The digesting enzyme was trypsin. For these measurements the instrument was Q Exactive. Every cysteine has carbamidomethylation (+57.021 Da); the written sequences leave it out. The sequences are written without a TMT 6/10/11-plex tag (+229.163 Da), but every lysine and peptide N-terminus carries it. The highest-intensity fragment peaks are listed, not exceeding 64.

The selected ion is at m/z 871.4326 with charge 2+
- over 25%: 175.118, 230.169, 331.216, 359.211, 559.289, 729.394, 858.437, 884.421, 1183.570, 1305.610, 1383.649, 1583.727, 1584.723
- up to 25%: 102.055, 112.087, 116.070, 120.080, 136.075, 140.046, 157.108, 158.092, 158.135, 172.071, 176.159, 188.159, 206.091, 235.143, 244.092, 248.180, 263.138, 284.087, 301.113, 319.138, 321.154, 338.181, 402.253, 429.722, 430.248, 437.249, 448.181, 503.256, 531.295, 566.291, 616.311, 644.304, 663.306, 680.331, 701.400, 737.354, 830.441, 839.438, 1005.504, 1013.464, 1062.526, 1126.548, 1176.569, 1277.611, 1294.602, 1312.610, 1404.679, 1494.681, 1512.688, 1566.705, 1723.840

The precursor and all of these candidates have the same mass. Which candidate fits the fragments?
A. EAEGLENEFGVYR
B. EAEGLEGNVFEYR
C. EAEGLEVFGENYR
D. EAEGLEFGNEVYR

Best fit: D

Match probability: 99%
Peak annotations: 102.055 is immonium E, 112.087 is immonium R-NH3, 120.080 is immonium F, 136.075 is immonium Y, 157.108 is y1-H2O, 158.092 is y1-NH3, 172.071 is int. GN, 175.118 is y1, 230.169 is tag ion, 235.143 is int. VY-CO, 244.092 is int. NE, 263.138 is int. VY, 301.113 is int. GNE, 319.138 is int. FGN, 321.154 is y2-NH3, 331.216 is a1, 338.181 is y2, 359.211 is b1, 402.253 is a2, 430.248 is b2, 437.249 is y3, 448.181 is int. EFGN, 531.295 is a3, 559.289 is b3, 566.291 is y4, 616.311 is b4, 663.306 is y5-NH3, 680.331 is y5, 701.400 is a5, 729.394 is b5, 737.354 is y6, 830.441 is a6, 858.437 is b6, 884.421 is y7, 1005.504 is b7, 1013.464 is y8, 1062.526 is b8, 1126.548 is y9, 1176.569 is b9, 1183.570 is y10, 1277.611 is a10, 1294.602 is y11-H2O, 1305.610 is b10, 1312.610 is y11, 1383.649 is y12, 1404.679 is b11